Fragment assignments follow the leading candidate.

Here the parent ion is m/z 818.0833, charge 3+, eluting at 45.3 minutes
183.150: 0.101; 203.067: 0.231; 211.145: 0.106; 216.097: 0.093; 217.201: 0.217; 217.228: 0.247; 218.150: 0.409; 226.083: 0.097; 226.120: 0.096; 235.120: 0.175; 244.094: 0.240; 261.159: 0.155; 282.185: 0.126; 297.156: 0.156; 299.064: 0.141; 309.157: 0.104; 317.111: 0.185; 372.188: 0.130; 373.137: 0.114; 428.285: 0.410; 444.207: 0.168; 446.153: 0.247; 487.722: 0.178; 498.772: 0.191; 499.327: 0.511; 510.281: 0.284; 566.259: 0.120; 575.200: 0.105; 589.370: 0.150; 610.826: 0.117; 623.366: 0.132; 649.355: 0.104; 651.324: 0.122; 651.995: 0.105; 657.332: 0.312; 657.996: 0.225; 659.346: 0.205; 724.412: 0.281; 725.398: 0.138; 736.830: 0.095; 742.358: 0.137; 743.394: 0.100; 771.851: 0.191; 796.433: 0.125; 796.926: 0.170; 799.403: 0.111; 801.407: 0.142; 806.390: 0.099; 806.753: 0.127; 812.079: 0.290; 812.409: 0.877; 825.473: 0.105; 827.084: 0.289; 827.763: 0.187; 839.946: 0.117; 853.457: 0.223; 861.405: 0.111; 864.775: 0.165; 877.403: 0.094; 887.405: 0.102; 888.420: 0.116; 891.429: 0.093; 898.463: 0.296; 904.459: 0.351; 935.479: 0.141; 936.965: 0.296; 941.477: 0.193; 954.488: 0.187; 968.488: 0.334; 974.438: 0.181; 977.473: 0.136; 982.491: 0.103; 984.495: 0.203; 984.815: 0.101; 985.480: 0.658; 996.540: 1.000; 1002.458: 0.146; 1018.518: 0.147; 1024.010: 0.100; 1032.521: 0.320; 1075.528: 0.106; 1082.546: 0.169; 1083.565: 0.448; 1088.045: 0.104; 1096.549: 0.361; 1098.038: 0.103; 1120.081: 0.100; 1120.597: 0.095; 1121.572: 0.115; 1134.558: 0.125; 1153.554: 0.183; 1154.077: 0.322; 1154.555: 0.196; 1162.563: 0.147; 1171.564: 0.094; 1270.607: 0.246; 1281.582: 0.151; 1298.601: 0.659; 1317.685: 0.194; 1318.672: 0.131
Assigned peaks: y2 (261.159); y7 (861.405); y16(2+) (984.495); b7 (825.473); b11(2+) (649.355); b13(2+) (796.433); b14(2+) (839.946); b15(2+) (904.459); b16(2+) (968.488); b17(2+) (1032.521); b18(2+) (1096.549); b19(2+) (1153.554); y3-17 (372.188); y18-18(2+) (1075.528); y19-17(2+) (1154.077); b17-17(2+) (1024.010); b18-17(2+) (1088.045); parent-18(3+) (812.079); parent-17(3+) (812.409)
Best candidate: QRAEVLQSTQRFFSEQQQNK (confidence 99%)
Chemical formula: C104H166N34O35 | Bonds covered: 10 of 19 | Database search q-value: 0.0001 | Residues the ladder does not order: Q1-E4, V5-Q7, S8-R11
Apparently also in the isolation window: SDNEETLGRPAQPPNAGESPHSPGVEDAPIAK/4 at m/z 817.64, with b2 (203.067); y2 (218.150); b3 (317.111); y4 (428.285); b4 (446.153); y5 (499.327); b5 (575.200); y7 (743.394); y10 (996.540); b9 (1002.458); y11 (1083.565); b12 (1298.601); y13 (1317.685)

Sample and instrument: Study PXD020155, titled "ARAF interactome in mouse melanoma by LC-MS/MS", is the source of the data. Taxon: Mus musculus. Conditions of this sample: strain: NRAS-mutated mouse melanoma cells; material: cultured melanoma cells; medium: HAM F-12 with 10% fetal bovine serum; extract: anti-ARAF immunoprecipitation, on-bead tryptic digest. The sample was digested using trypsin. Peptides were fragmented with HCD and the spectra were recorded on Q Exactive HF-X.